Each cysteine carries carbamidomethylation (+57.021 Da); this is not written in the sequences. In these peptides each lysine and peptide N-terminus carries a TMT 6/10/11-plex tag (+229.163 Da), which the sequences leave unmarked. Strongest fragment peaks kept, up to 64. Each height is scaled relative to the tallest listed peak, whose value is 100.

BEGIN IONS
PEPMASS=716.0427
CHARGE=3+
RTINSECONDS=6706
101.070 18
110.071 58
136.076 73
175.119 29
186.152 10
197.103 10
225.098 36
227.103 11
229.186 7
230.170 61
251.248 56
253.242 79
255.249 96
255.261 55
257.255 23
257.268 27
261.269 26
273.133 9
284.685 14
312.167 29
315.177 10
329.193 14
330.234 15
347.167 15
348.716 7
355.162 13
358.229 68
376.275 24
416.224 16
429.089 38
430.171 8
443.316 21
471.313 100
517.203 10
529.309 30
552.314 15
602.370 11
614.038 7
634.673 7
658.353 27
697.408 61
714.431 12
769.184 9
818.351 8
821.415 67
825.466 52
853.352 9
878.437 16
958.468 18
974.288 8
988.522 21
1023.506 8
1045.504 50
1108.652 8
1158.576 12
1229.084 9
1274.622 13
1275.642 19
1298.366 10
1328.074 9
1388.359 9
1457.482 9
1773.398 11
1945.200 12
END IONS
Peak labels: y1 +R at 175.119 | y3 +PG at 329.193 | y4 +S at 416.224 | y5 +I at 529.309 | y6 +E at 658.353 | y7 +Y at 821.415 | y8 +H at 958.468 | y9 +S at 1045.504 | b1 +Q at 358.229 | b2 +L at 471.313 | b4 +PE at 697.408 | b5 +Q at 825.466 | b6 +Y at 988.522 | y3-NH3 at 312.167 | a1 at 330.234 | a2 at 443.316 | internal-SH-CO at 197.103 | internal-SH at 225.098 | internal-PE at 227.103 | internal-PEQ at 355.162 | internal-HYE at 430.171 | internal-SHYE at 517.203 | immonium Q at 101.070 | immonium H at 110.071 | immonium Y at 136.076 | whole tag at 230.170
Best candidate: QLPEQYISHYEISPGR
Estimated probability: 99%
Calculated monoisotopic mass: 2145.1058 Da
Precursor mass error: +0.2 ppm
Bonds covered: 13 of 15
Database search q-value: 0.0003

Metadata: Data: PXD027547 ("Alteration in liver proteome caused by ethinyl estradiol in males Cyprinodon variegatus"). The biological material was derived from Cyprinodon variegatus. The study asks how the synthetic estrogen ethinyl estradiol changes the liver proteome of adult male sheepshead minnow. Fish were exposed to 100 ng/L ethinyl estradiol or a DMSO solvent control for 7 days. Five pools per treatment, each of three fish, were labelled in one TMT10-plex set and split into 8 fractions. Sample conditions: run type: fraction series; material: liver; sex: male; TMT mix: 5 ethinyl estradiol 100 ng/L pools and 5 solvent control (DMSO) pools; time: 7 days exposure. The proteins were cleaved with trypsin. Instrument for these spectra: LTQ Orbitrap Elite.